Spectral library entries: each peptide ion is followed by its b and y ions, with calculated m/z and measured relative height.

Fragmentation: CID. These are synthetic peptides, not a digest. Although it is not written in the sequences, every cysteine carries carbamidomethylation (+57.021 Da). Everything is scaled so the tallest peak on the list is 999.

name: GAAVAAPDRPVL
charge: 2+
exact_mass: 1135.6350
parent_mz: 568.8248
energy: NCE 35
peak_list:
  200.1030: 50  # b(3)
  299.1714: 100  # b(4)
  328.2231: 40  # y(3)
  370.2085: 170  # b(5)
  441.2456: 629  # b(6)
  453.7432: 20  # b(10)^2+
  469.2769: 50  # y(9)^2+
  484.3242: 10  # y(4)
  503.2774: 210  # b(11)^2+
  504.7955: 40  # y(10)^2+
  538.2984: 10  # b(7)
  540.3140: 20  # y(11)^2+
  599.3511: 10  # y(5)
  696.4039: 999  # y(6)
  767.4410: 390  # y(7)
  809.4265: 70  # b(9)
  838.4781: 370  # y(8)
  937.5466: 20  # y(9)

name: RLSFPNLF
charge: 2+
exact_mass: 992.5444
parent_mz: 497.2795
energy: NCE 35
peak_list:
  166.0863: 200  # y(1)
  279.1703: 50  # y(2)
  357.2245: 20  # b(3)
  358.1979: 40  # b(6)^2+
  414.7400: 999  # b(7)^2+
  490.2660: 140  # y(4)
  504.2929: 190  # b(4)
  637.3344: 10  # y(5)
  715.3886: 250  # b(6)
  828.4727: 549  # b(7)

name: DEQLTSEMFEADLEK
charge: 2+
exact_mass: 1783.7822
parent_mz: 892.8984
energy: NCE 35
peak_list:
  276.1554: 40  # y(2)
  373.1354: 230  # b(3)
  389.2395: 120  # y(3)
  486.2195: 240  # b(4)
  504.2664: 410  # y(4)
  575.3035: 340  # y(5)
  587.2672: 290  # b(5)
  599.7684: 20  # y(10)^2+
  650.2923: 20  # y(11)^2+
  674.2991: 70  # b(6)
  704.3461: 509  # y(6)
  706.8344: 30  # y(12)^2+
  770.8636: 340  # y(13)^2+
  803.3417: 190  # b(7)
  835.3849: 30  # y(14)^2+
  851.4146: 749  # y(7)
  934.3823: 300  # b(8)
  982.4550: 729  # y(8)
  1081.4507: 270  # b(9)
  1111.4976: 490  # y(9)
  1198.5297: 999  # y(10)
  1210.4933: 220  # b(10)
  1281.5304: 440  # b(11)
  1299.5773: 939  # y(11)
  1396.5573: 150  # b(12)
  1412.6614: 260  # y(12)
  1509.6414: 100  # b(13)
  1540.7200: 20  # y(13)
  1638.6840: 130  # b(14)

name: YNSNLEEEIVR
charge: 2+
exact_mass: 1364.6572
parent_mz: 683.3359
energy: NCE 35
peak_list:
  274.1874: 150  # y(2)
  278.1135: 290  # b(2)
  365.1456: 60  # b(3)
  387.2714: 160  # y(3)
  444.2453: 30  # y(7)^2+
  479.1885: 60  # b(4)
  516.3140: 240  # y(4)
  544.7828: 40  # y(9)^2+
  592.2725: 250  # b(5)
  601.8042: 80  # y(10)^2+
  645.3566: 460  # y(5)
  721.3151: 70  # b(6)
  774.3992: 999  # y(6)
  850.3577: 40  # b(7)
  887.4833: 330  # y(7)
  979.4003: 40  # b(8)
  1001.5262: 270  # y(8)
  1088.5582: 899  # y(9)
  1092.4844: 80  # b(9)
  1191.5529: 110  # b(10)
  1202.6012: 40  # y(10)

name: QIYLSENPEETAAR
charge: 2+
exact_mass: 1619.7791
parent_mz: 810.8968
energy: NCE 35
peak_list:
  242.1499: 27  # b(2)
  317.1932: 54  # y(3)
  387.1931: 54  # y(7)^2+
  405.2133: 162  # b(3)
  418.2408: 135  # y(4)
  518.2973: 135  # b(4)
  547.2834: 81  # y(5)
  605.3293: 54  # b(5)
  608.7938: 108  # y(11)^2+
  676.3260: 27  # y(6)
  690.3255: 297  # y(12)^2+
  734.3719: 108  # b(6)
  773.3788: 945  # y(7)
  848.4149: 162  # b(7)
  887.4218: 783  # y(8)
  1016.4644: 378  # y(9)
  1103.4963: 999  # y(10)
  1203.5529: 54  # b(10)
  1216.5804: 270  # y(11)
  1379.6438: 432  # y(12)

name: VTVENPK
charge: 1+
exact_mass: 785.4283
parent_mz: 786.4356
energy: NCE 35
peak_list:
  244.1656: 500  # y(2)
  300.1918: 50  # b(3)
  358.2085: 749  # y(3)
  429.2344: 220  # b(4)
  487.2511: 440  # y(4)
  543.2773: 999  # b(5)
  586.3195: 420  # y(5)
  640.3301: 290  # b(6)
  687.3672: 130  # y(6)

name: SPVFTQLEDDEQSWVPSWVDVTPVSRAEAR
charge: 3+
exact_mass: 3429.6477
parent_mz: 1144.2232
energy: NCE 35
peak_list:
  443.2487: 30  # y(8)^2+
  493.7725: 40  # y(9)^2+
  543.3067: 30  # y(10)^2+
  600.8202: 40  # y(11)^2+
  650.3544: 30  # y(12)^2+
  660.3351: 20  # b(6)
  743.3940: 30  # y(13)^2+
  773.4192: 20  # b(7)
  786.9101: 40  # y(14)^2+
  835.4365: 999  # y(15)^2+
  885.4901: 220  # y(8)
  902.4618: 20  # b(8)
  978.0103: 70  # y(17)^2+
  1017.4888: 20  # b(9)
  1021.5264: 130  # y(18)^2+
  1085.6062: 80  # y(10)
  1132.5157: 40  # b(10)
  1207.5905: 80  # y(21)^2+
  1261.5583: 20  # b(11)
  1265.1039: 130  # y(22)^2+
  1329.6251: 260  # y(23)^2+
  1386.1672: 140  # y(24)^2+
  1389.6168: 140  # b(12)
  1450.1965: 70  # y(25)^2+
  1493.2169: 20  # b(26)^2+
  1500.7203: 200  # y(26)^2+
  1574.2545: 170  # y(27)^2+
  1593.2567: 10  # b(28)^2+
  1623.7887: 30  # y(28)^2+
  1628.7753: 20  # b(29)^2+
  1662.7281: 20  # b(14)
  1761.7966: 90  # b(15)

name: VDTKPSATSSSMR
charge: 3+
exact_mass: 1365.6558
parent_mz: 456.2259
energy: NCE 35
peak_list:
  215.1026: 110  # b(2)
  240.6154: 10  # y(4)^2+
  284.1314: 50  # y(5)^2+
  306.1594: 30  # y(2)
  334.6552: 60  # y(6)^2+
  350.1872: 10  # b(7)^2+
  393.1915: 90  # y(3)
  400.7111: 60  # b(8)^2+
  444.2453: 999  # b(4)
  462.2162: 20  # y(9)^2+
  480.2235: 170  # y(4)
  526.2637: 30  # y(10)^2+
  531.2591: 20  # b(11)^2+
  567.2555: 290  # y(5)
  576.7875: 370  # y(11)^2+
  634.3010: 180  # y(12)^2+
  668.3032: 20  # y(6)
  699.3672: 70  # b(7)
  800.4149: 40  # b(8)
  923.4251: 20  # y(9)

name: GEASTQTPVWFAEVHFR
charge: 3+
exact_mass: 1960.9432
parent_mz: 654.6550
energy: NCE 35
peak_list:
  187.0713: 42  # b(2)
  258.1085: 149  # b(3)
  345.1405: 64  # b(4)
  446.1881: 42  # b(5)
  453.2350: 21  # y(7)^2+
  459.2463: 21  # y(3)
  546.2747: 21  # y(8)^2+
  558.3147: 21  # y(4)
  574.2467: 106  # b(6)
  644.3353: 298  # y(10)^2+
  694.8591: 786  # y(11)^2+
  758.8884: 744  # y(12)^2+
  809.4122: 723  # y(13)^2+
  852.9283: 999  # y(14)^2+
  871.4156: 21  # b(9)
  888.4468: 999  # y(15)^2+

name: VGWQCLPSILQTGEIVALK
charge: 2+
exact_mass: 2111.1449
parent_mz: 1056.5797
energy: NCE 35
peak_list:
  331.2340: 10  # y(3)
  430.3024: 30  # y(4)
  471.2350: 20  # b(4)
  543.3865: 20  # y(5)
  631.2657: 20  # b(5)
  672.4291: 10  # y(6)
  729.4505: 60  # y(7)
  744.3497: 180  # b(6)
  830.4982: 60  # y(8)
  841.4025: 30  # b(7)
  885.4951: 30  # y(16)^2+
  928.4346: 20  # b(8)
  958.5568: 80  # y(9)
  978.5348: 60  # y(17)^2+
  1007.0455: 20  # y(18)^2+
  1041.5186: 80  # b(9)
  1071.6409: 220  # y(10)
  1154.6027: 40  # b(10)
  1184.7249: 40  # y(11)
  1271.7570: 30  # y(12)
  1282.6613: 30  # b(11)
  1368.8097: 999  # y(13)
  1383.7090: 20  # b(12)
  1481.8938: 120  # y(14)
  1569.7729: 20  # b(14)
  1641.9244: 80  # y(15)
  1682.8571: 20  # b(15)
  1781.9254: 30  # b(16)

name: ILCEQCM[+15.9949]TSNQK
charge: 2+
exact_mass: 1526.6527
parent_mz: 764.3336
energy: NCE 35
peak_list:
  227.1754: 20  # b(2)
  275.1714: 30  # y(2)
  387.2061: 100  # b(3)
  389.2143: 90  # y(3)
  476.2463: 150  # y(4)
  506.7130: 20  # y(8)^2+
  516.2487: 60  # b(4)
  577.2940: 170  # y(5)
  644.3073: 110  # b(5)
  651.2496: 999  # y(10)^2+
  707.7916: 150  # y(11)^2+
  724.3294: 120  # y(6)
  804.3379: 40  # b(6)
  884.3600: 300  # y(7)
  951.3733: 80  # b(7)
  1012.4186: 210  # y(8)
  1052.4209: 80  # b(8)
  1139.4530: 60  # b(9)
  1141.4612: 230  # y(9)
  1253.4958: 60  # b(10)
  1301.4919: 140  # y(10)
  1381.5544: 50  # b(11)